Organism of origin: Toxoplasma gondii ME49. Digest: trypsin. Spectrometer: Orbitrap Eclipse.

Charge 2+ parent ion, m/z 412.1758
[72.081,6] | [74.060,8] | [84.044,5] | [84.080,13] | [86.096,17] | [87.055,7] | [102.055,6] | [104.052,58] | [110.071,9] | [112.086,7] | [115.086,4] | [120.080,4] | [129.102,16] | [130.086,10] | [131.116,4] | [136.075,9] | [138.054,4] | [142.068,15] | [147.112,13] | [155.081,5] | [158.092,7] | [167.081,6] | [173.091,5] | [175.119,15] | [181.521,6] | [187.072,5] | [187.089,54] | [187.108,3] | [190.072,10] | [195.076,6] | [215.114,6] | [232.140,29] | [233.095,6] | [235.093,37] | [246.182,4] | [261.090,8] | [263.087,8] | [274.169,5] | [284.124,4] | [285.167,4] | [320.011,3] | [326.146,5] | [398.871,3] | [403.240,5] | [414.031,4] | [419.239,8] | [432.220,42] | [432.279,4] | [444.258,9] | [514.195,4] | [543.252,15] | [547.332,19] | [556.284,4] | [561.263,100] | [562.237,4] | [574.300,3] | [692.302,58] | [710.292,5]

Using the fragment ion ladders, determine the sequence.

The precursor is at m/z 412.1758, its charge is 2+, and its neutral mass is 822.337 Da.

y series, read from the C-terminus, beginning at water plus a proton (19.018):
y1 175.119: +156.101 = R
y2 232.140: +57.021 = G
y4 432.220: +200.080 = a gap that fits A + E (order open)
y5 561.263: +129.043 = E
y6 692.302: +131.039 = M
Subtract the last y ion from the whole peptide (MH+): 131.04 = M

These singly charged ions give only part of the sequence: MME<200.080>GR.

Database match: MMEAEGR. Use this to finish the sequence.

200.080: AE, 200.080 by calculation
The peptide's calculated mass is 822.336 Da.

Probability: 0.99
Annotated peaks:
- 175.119: y_1
- 232.140: y_2
- 432.220: y_4
- 561.263: y_5
- 692.302: y_6
- 263.087: b_2
- 158.092: y_1-NH3
- 215.114: y_2-NH3
- 543.252: y_5-H2O
- 235.093: a_2
- 187.072: internal EG
- 233.095: internal ME-CO
- 261.090: internal ME
- 84.044: E-H2O immonium
- 102.055: E immonium
- 104.052: M immonium
- 112.086: R-NH3 immonium